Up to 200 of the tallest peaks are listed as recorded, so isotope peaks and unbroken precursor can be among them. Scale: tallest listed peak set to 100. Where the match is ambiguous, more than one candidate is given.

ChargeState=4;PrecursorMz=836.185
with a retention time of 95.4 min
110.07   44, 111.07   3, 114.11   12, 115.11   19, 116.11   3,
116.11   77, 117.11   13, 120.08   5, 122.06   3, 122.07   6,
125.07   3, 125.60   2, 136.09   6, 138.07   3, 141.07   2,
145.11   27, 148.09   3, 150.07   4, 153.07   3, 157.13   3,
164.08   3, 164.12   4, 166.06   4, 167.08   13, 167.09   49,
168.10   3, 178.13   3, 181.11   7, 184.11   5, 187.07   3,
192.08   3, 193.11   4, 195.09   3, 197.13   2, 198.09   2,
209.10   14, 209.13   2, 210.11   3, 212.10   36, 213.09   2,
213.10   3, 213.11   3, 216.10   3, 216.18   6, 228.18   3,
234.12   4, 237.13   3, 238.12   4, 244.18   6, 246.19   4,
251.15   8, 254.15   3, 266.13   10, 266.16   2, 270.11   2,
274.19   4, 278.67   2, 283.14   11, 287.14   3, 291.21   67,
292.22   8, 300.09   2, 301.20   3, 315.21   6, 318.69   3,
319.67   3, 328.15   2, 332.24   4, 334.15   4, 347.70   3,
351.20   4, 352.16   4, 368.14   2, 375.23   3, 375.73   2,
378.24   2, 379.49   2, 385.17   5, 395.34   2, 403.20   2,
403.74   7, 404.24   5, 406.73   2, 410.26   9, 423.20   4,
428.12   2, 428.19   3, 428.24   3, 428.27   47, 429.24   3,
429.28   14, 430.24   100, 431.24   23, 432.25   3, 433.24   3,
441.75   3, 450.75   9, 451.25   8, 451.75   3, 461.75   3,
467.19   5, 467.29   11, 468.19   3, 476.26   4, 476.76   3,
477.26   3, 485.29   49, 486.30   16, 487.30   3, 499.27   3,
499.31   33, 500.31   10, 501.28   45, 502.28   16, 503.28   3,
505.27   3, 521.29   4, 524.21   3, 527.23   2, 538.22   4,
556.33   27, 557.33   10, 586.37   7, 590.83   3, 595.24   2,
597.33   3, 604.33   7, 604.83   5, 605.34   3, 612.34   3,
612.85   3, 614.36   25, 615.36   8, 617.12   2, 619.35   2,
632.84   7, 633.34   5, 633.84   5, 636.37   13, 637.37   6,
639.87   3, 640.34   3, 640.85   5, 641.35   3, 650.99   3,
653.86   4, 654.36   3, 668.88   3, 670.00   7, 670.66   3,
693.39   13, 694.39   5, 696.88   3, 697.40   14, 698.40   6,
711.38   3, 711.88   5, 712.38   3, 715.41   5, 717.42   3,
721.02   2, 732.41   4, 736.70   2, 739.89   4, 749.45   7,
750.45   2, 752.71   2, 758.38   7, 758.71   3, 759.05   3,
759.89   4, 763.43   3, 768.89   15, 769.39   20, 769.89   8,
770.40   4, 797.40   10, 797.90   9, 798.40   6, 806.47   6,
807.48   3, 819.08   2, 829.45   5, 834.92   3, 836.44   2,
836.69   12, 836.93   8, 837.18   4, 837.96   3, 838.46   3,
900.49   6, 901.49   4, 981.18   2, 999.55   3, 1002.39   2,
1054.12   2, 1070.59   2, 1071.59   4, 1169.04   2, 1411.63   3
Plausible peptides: {"(itraq4)-VADALTNAVAHVDDMPNALSALSDLHAH(cam)K(itraq4)": "35%", "(itraq4)-VADALTNAVAHVDDMPNALSALSDLH(cam)AHK(itraq4)": "30%"}
Positional isomers that this scan does not fully resolve.
Ion assignments for the first candidate: 110.07 [H immonium] | 111.07 [H immonium M+1] | 114.11 [tag reporter] | 115.11 [tag reporter] | 116.11 [tag reporter] | 116.11 [tag reporter] | 117.11 [tag reporter] | 145.11 [tag ion] | 181.11 [internal-AH-CO] | 184.11 [internal-PN-CO] | 187.07 [internal-AD] | 198.09 [internal-TN-H2O] | 209.10 [internal-AH] | 210.11 [internal-AH M+1] | 212.10 [internal-PN] | 213.11 [internal-PN M+1] | 216.10 [internal-TN] | 216.18 [a1] | 237.13 [internal-HV] | 244.18 [b1] | 251.15 [internal-LH] | 266.13 [internal-AH(cam)] | 274.19 [y1-NH3] | 278.67 [y3^2] | 283.14 [internal-PNA] | 287.14 [internal-TNA] | 291.21 [y1] | 292.22 [y1 M+1] | 315.21 [b2] | 352.16 [internal-HVD] | 403.74 [y5^2] | 404.24 [y5^2 M+1] | 423.20 [internal-AHVD] | 430.24 [b3] | 431.24 [b3 M+1] | 432.25 [b3 M+2] | 467.19 [internal-HVDD] | 467.29 [y2-H2O] | 468.19 [internal-HVDD M+1] | 485.29 [y2] | 486.30 [y2 M+1] | 487.30 [y2 M+2] | 501.28 [b4] | 502.28 [b4 M+1] | 503.28 [b4 M+2] | 556.33 [y3] | 557.33 [y3 M+1] | 586.37 [a5] | 604.33 [b11^2] | 604.83 [b11^2 M+1] | 614.36 [b5] | 615.36 [b5 M+1] | 640.34 [y10^2] | 640.85 [y10^2 M+1] | 641.35 [y10^2 M+2] | 653.86 [b12^2] | 654.36 [b12^2 M+1] | 693.39 [y4] | 694.39 [y4 M+1] | 696.88 [y11^2] | 697.40 [b6-H2O] | 698.40 [b6-H2O M+1] | 711.38 [b13^2] | 711.88 [b13^2 M+1] | 712.38 [b13^2 M+2] | 715.41 [b6] | 732.41 [y12^2] | 759.89 [b14-H2O^2] | 768.89 [b14^2] | 769.39 [b14^2 M+1] | 769.89 [b14^2 M+2] | 770.40 [b14^2 M+3] | 806.47 [y5] | 807.48 [y5 M+1] | 829.45 [b7] | 837.96 [y14^2] | 838.46 [y14^2 M+1] | 900.49 [b8] | 901.49 [b8 M+1] | 999.55 [b9] | 1070.59 [b10]

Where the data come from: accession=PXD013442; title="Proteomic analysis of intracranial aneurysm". organism=Homo sapiens. Sample conditions: material: brain vessel tissue; groups in itraq mix: control and three intracranial aneurysm subgroups (pooled). The proteins were cleaved with trypsin. Fragment spectra were generated by HCD and measured on LTQ Orbitrap.